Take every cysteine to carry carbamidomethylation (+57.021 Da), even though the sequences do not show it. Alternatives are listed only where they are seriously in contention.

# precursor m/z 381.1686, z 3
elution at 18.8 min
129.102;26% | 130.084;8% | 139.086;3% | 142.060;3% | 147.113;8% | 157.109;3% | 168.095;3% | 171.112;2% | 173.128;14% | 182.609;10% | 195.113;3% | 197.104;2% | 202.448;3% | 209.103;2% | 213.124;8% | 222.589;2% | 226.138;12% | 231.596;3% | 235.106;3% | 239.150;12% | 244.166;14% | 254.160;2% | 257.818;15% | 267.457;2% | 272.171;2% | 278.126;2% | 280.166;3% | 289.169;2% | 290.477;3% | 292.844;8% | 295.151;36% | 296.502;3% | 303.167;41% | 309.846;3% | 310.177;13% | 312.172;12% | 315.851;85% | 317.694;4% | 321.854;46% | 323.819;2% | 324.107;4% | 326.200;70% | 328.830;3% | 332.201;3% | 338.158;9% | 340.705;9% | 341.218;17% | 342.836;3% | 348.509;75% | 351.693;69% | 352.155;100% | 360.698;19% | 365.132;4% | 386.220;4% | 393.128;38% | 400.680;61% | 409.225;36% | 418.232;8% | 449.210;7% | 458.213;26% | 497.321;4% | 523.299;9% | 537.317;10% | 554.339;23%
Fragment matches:
mz,ion
147.11,y1
244.17,y2
341.22,y3
171.11,y3++
497.32,y4
554.34,y5
326.20,y6++
324.11,b2
129.10,y1-H2O
130.08,y1-NH3
537.32,y5-NH3
393.13,b3-H3PO4
352.16,b6-H3PO4++
400.68,b7-H3PO4++
449.21,b8-H3PO4++
348.51,p-H3PO4+++
195.11,internal PP
254.16,internal RP
Candidate: S(ph)RS(ph)PGRPPK - very high
Calculated monoisotopic mass: 1140.4842 Da
Mass error: -0.2 ppm
Share of listed intensity explained: 45%
Source protein: Delta(14)-sterol reductase LBR (LBR, Q14739)
Protein positions: 84-92
Organism: Homo sapiens
Neutral mass: 1140.484 Da

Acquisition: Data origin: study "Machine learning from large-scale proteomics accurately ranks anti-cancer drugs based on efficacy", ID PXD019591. Organism of origin: Homo sapiens. Sample details: material: cancer cell line. The peptides result from digestion with trypsin. Spectrometer: Q Exactive Plus.